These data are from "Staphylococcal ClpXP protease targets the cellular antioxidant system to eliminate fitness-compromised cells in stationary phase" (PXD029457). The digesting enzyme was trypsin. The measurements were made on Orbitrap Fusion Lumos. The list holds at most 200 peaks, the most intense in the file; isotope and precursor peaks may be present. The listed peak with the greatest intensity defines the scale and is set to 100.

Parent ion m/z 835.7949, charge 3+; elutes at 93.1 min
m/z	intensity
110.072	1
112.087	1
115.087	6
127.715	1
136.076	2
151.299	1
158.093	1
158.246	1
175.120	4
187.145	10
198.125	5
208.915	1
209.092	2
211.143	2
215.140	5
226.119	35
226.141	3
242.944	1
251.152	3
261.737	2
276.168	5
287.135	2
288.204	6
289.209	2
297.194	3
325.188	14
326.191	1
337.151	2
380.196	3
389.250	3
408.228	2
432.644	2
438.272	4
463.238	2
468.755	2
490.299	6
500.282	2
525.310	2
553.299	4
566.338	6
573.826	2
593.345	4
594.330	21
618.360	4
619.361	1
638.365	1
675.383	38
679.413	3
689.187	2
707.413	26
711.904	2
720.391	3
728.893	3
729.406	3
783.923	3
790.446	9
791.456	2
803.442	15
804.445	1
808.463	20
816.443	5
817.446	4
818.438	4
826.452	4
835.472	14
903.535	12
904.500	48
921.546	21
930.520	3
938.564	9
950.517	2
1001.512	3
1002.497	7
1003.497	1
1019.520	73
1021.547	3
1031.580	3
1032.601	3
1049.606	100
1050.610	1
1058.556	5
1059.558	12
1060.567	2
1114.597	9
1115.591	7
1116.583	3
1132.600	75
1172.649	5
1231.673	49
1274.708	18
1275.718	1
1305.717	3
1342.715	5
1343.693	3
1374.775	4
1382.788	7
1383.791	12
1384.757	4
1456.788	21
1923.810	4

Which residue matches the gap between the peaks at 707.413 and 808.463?
Delta = 101.050; match: threonine (T) (residue mass 101.048).

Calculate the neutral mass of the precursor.
Take the m/z, subtract 1.00728, multiply what remains by 3, and you get 2504.363 Da.

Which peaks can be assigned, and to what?
175.120 y1, 276.168 y2, 389.250 y3, 490.299 y4, 618.360 y5, 675.383 y6, 803.442 y7, 904.500 y8, 1019.520 y9, 1132.600 y10, 1231.673 y11, 1456.788 y13, 728.893 y13 2+, 215.140 b2, 594.330 b5, 707.413 b6, 808.463 b7, 921.546 b8, 1049.606 b9, 525.310 b9 2+, 573.826 b10 2+, 1274.708 b11, 158.093 y1-NH3, 1001.512 y9-H2O, 1002.497 y9-NH3, 1114.597 y10-H2O, 1342.715 y12-NH3, 720.391 y13-NH3 2+, 783.923 y14-H2O 2+, 790.446 b7-H2O, 903.535 b8-H2O, 187.145 a2, 198.125 internal QP-CO, 226.119 internal QP, 251.152 internal LH, 287.135 internal TQG, 325.188 internal PQV, 380.196 internal ELH, 438.272 internal PQVL, 553.299 internal PQVLD, 110.072 Imm-H, 112.087 Imm-R-NH3, 326.191 internal PQV M+1, 619.361 y5 M+1, 791.456 b7-H2O M+1, 804.445 y7 M+1, 1003.497 y9-NH3 M+1, 1050.610 b9 M+1, 1115.591 y10-H2O M+1, 1275.718 b11 M+1

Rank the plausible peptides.
TIELHITLQPQVLDTQGQTLTR, 0.99

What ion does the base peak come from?
The annotation at m/z 1049.606 is b9, which stands for the first 9 residues (TIELHITLQ), charge 1+.

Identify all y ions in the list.
y1, y2, y3, y4, y5, y6, y7, y8, y9, y10, y11 and y13.

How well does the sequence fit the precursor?
By calculation the m/z is 835.7939, which means an error of +1.2 ppm.